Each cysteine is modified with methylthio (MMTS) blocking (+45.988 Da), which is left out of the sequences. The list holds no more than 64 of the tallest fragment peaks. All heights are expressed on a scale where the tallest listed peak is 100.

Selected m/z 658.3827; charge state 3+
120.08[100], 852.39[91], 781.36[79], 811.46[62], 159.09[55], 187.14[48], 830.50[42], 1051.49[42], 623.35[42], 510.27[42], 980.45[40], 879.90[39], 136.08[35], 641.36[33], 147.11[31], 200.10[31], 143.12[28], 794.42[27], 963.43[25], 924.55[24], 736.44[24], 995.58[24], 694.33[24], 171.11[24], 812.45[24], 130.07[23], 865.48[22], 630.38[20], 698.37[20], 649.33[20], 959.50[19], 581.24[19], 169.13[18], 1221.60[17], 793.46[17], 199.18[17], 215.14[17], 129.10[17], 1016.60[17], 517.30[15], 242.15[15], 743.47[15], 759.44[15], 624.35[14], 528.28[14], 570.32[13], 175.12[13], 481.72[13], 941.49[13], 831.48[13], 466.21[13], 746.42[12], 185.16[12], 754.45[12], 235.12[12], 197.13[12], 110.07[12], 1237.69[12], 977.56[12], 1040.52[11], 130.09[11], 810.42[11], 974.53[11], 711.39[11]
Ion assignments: 110.07 is imm(H); 120.08 is imm(F); 136.08 is imm(Y); 175.12 is y1; 199.18 is a2; 510.27 is y4; 623.35 is y5; 736.44 is y6; 830.50 is b8-H2O; 831.48 is b8-NH3; 865.48 is y7; 977.56 is b9-H2O; 995.58 is b9; 1237.69 is b11
Candidate: LLALHNVSFLELLTAYR
Estimated probability: 0.90
Precursor mass error: +5.9 ppm
Explained intensity: 25%
Cleavages seen: 6 of 16
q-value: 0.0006
Precursor neutral mass: 1972.126 Da

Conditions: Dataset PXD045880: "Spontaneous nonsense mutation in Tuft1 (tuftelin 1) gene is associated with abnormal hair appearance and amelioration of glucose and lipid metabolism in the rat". Source species: Rattus norvegicus. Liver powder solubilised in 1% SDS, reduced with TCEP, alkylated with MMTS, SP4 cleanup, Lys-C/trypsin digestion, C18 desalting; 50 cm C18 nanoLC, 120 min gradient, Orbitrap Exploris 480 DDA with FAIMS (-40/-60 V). Sample conditions: strain: BXH6 recombinant inbred; material: liver; genotype: wild type. Proteolysis: trypsin. Instrument: Orbitrap Exploris 480 (fragmentation by HCD).